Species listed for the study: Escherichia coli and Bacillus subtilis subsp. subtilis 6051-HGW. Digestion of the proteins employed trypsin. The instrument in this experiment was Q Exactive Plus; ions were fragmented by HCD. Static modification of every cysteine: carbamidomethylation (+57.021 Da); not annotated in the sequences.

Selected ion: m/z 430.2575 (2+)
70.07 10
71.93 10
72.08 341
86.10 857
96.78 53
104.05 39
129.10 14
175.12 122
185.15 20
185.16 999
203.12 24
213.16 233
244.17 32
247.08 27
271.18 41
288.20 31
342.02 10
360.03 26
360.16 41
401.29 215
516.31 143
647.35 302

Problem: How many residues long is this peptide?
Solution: Residue count: 7.

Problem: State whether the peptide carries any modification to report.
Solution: Nope.

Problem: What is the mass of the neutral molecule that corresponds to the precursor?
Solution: A neutral mass of 858.500 Da follows from (m/z − 1.00728) × 2.

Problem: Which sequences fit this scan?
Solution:
#1 LVMDLIR - almost certain

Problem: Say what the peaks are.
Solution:
  185.16 a2
  86.10 immonium L/I
  72.08 immonium V
  647.35 y5
  213.16 b2
  401.29 y3
  516.31 y4
  175.12 y1
  360.16 internal MDL
  271.18 y2-17
  104.05 immonium M
  288.20 y2
  247.08 internal MD

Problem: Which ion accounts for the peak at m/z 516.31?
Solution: At m/z 516.31 the ion is y4, which denotes the last 4 residues (DLIR), charge 1+.